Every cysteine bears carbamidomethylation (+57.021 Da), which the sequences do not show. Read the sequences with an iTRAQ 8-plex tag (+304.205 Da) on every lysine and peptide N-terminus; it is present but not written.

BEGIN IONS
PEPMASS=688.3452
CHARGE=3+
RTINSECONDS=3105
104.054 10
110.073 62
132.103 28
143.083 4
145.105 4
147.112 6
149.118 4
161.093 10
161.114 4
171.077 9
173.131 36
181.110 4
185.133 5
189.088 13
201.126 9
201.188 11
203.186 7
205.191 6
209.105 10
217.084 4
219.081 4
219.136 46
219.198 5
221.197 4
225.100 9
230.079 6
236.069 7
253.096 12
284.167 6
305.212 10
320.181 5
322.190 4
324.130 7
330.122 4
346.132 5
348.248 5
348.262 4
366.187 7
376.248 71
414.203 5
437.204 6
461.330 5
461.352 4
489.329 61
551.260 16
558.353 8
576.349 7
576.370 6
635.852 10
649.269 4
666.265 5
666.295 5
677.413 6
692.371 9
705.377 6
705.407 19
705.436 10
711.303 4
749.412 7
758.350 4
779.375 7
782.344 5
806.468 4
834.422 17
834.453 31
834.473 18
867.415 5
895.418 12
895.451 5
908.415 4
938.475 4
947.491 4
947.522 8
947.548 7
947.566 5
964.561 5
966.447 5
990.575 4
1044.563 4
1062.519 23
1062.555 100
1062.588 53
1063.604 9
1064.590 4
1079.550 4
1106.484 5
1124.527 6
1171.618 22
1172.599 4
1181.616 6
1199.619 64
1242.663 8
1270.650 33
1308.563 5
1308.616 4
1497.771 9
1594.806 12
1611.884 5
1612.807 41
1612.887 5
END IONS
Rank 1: AISEELDHALNDMTSI
Certainty: possible, 50%
Other possibilities: AISEELDHALNDMTSL (possible, 50%)
The I/L forms fit the peaks equally well.
Labelled peaks for the first candidate: 1062.555: b7 | 376.248: b1 | 1199.619: b8 | 110.073: imm. H | 489.329: b2 | 219.136: y2 | 1612.807: b12 | 1270.650: b9 | 834.453: b5 | 132.103: y1 | 1171.618: a8 | 705.407: b4 | 189.088: internal TS | 1594.806: b12-H2O | 104.054: imm. M | 305.212: whole tag | 161.093: internal TS-CO | 1497.771: b11 | 201.126: y2-H2O | 692.371: b10^2 | 171.077: internal TS-H2O | 558.353: b3-H2O | 1242.663: a9 | 947.522: b6 | 324.130: internal DHA | 576.370: b3 | 1181.616: b8-H2O | 677.413: a4 | 461.330: a2 | 320.181: y3 | 1044.563: b7-H2O

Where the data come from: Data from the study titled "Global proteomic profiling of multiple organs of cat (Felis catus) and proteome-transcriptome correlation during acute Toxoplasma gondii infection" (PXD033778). The material is from Felis catus. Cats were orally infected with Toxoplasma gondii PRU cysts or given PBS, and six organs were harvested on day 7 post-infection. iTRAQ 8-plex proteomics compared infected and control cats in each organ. Recorded for this sample: time: 7 days post-infection. Proteins were proteolysed with trypsin. Instrument: TripleTOF 5600.